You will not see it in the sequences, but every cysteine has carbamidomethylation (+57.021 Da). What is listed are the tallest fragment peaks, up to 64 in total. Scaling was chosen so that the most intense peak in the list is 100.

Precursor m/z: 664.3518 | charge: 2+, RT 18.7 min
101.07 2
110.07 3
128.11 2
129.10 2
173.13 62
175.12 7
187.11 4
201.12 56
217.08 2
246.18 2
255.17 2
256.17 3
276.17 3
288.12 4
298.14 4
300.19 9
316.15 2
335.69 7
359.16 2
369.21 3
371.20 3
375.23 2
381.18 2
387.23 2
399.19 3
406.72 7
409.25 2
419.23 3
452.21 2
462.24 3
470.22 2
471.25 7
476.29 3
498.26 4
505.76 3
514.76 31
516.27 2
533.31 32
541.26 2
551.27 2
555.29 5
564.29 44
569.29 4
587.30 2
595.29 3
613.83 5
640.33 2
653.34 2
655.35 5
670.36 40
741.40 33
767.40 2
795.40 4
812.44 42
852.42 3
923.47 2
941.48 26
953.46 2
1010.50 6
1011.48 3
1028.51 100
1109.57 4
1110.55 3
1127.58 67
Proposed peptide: TVVSEAAHGTVTR
Estimated confidence: very high, 99%
Next best: n/a
Mods: none
Chemical formula: C55H94N18O20
Error: -0.1 ppm
Intensity explained: 95%
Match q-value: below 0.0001
Protein: isocitrate dehydrogenase (NADP(+)) (TGME49_313140, S8EUA8)
Species: Toxoplasma gondii
Precursor neutral mass: 1326.689 Da
Identified fragments: 110.07 immonium H, 173.13 a2+, 175.12 y1+, 187.11 int VS, 201.12 b2+, 217.08 int SE, 276.17 y2+, 288.12 int SEA, 298.14 int VSE-H2O, 300.19 b3+, 316.15 int VSE, 335.69 y6++, 359.16 int SEAA, 369.21 b4-H2O+, 371.20 y7++, 375.23 y3+, 387.23 b4+, 406.72 y8++, 462.24 y9-H2O++, 471.25 y9++, 476.29 y4+, 498.26 b5-H2O+, 505.76 y10-H2O++, 514.76 y10++, 516.27 b5+, 533.31 y5+, 555.29 y11-H2O++, 564.29 y11++, 569.29 b6-H2O+, 587.30 b6+, 613.83 y12++, 640.33 b7-H2O+, 653.34 y6-NH3+, 655.35 precursor-H2O++, 670.36 y6+, 741.40 y7+, 795.40 b8+, 812.44 y8+, 852.42 b9+, 923.47 y9-H2O+, 941.48 y9+, 953.46 b10+, 1010.50 y10-H2O+, 1011.48 y10-NH3+, 1028.51 y10+, 1109.57 y11-H2O+, 1110.55 y11-NH3+, 1127.58 y11+

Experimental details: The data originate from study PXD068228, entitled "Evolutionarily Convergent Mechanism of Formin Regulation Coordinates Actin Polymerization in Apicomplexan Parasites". The biological source of the sample is Toxoplasma gondii ME49. Experimental condition: strain: ME49; extract: in-gel tryptic digest. Proteolytic enzyme: trypsin. Measured on Orbitrap Eclipse.